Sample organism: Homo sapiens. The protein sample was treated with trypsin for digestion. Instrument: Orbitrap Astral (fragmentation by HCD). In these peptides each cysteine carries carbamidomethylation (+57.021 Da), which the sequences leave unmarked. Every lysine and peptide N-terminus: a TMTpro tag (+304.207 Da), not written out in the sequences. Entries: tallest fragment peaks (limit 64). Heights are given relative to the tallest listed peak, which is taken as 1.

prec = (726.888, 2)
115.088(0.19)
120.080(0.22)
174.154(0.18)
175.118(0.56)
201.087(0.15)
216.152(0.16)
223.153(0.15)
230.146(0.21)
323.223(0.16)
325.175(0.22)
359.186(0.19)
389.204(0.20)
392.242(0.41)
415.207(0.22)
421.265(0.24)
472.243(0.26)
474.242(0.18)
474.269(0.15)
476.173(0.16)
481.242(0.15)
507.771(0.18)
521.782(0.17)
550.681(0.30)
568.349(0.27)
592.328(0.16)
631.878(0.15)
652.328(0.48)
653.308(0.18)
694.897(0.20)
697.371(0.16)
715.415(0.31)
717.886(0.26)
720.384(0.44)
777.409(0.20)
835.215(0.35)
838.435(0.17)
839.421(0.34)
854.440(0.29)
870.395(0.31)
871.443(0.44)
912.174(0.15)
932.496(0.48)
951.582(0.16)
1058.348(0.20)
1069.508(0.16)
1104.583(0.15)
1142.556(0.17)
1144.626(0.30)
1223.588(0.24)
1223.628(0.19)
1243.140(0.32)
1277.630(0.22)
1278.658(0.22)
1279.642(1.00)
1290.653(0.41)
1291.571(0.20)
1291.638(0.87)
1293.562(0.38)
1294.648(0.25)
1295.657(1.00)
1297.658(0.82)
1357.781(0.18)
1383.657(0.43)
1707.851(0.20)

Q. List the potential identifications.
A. SEAQGPSAFVR [99%]

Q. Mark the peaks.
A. 175.118 = y1, 932.496 = y9, 720.384 = b4, 392.242 = b1, 717.886 = parent-H2O²⁺, 120.080 = immonium F, 1278.658 = b10, 777.409 = b5, 592.328 = b3

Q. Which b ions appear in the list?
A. b1, b3, b4, b5 and b10.

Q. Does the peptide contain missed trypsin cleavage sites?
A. There are none.